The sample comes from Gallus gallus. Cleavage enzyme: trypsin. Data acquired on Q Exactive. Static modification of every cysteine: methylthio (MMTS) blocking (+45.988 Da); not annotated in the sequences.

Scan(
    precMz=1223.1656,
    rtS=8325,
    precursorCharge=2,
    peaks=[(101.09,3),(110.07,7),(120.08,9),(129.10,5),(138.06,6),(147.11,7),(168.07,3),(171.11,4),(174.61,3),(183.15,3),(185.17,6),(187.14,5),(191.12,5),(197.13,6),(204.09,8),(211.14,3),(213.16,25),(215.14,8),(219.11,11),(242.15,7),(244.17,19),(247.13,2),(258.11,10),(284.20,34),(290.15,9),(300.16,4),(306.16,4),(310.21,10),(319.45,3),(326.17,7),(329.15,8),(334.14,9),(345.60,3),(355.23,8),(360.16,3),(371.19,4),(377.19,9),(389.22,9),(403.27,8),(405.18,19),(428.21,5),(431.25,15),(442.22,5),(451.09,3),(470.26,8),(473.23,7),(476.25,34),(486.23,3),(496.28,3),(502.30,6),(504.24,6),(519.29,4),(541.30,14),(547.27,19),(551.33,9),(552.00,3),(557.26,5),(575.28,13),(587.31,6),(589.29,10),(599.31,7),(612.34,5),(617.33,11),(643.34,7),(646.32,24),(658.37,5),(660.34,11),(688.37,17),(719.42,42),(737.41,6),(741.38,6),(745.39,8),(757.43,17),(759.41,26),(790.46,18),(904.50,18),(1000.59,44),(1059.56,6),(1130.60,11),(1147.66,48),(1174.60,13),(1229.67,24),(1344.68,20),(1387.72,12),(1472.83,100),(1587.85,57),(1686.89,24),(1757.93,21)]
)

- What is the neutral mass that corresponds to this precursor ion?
  2444.317 Da, from (m/z − 1.00728) × 2.

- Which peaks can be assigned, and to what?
  110.07 (imm. H), 120.08 (imm. F), 129.10 (y(1)-H2O), 147.11 (y(1)), 171.11 (int. VA), 183.15 (int. PI-CO), 185.17 (a(2)), 191.12 (int. AF-CO), 197.13 (int. VP), 211.14 (int. PI), 213.16 (b(2)), 219.11 (int. AF), 242.15 (int. AAV), 244.17 (y(2)), 258.11 (int. ADA), 284.20 (b(3)), 290.15 (int. AFA), 306.16 (int. PAH), 326.17 (int. DPI), 329.15 (int. ADAA), 334.14 (int. FAD), 360.16 (int. DFP), 377.19 (int. APAH), 389.22 (int. VAFA), 405.18 (int. AFAD), 502.30 (b(5)), 551.33 (y(5)), 599.31 (b(6)-H2O), 617.33 (b(6)), 688.37 (b(7)), 719.42 (y(7)), 741.38 (b(8)-H2O), 759.41 (b(8)), 790.46 (y(8)), 1000.59 (y(10)), 1147.66 (y(11)), 1472.83 (y(14)), 1587.85 (y(15))

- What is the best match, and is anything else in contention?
  1. IVAFADAAVDPIDFPIAPAHAVPK - very strong

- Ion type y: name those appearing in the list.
  y1, y2, y5, y7, y8, y10, y11, y14 and y15.

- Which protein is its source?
  acetyl-CoA C-acetyltransferase (ACAT1, A0A8V0XE68), residues 306 to 329.